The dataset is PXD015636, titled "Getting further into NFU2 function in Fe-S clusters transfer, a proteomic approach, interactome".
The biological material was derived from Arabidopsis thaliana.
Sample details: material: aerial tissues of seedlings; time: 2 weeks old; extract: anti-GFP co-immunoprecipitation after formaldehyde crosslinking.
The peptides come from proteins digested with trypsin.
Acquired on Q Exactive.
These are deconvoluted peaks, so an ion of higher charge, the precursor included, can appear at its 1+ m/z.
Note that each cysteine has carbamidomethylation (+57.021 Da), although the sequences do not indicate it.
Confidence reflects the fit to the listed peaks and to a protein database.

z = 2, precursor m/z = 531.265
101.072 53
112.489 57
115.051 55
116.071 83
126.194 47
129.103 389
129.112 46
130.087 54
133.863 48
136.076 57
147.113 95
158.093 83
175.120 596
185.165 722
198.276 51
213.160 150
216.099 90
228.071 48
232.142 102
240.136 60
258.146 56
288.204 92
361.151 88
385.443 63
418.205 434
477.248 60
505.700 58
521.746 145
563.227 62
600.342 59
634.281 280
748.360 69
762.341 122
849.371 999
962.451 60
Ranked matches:
1. VLSQTDGEGR (confidence 0.99)
Modifications: none
Calculated mass: 1060.5149 Da
Protein match: 1-aminocyclopropane-1-carboxylate oxidase 4 (ACO4, Q06588)
Taxon: Arabidopsis thaliana
Precursor neutral mass: 1060.515 Da
Order not fixed by the main ion series: T5-D6, G7-E8
Fragment matches: 175.12 [y1] | 232.14 [y2] | 418.21 [y4] | 634.28 [y6] | 762.34 [y7] | 849.37 [y8] | 962.45 [y9] | 213.16 [b2] | 158.09 [y1-17] | 185.17 [a2] | 216.10 [internal SQ] | 101.07 [immonium Q]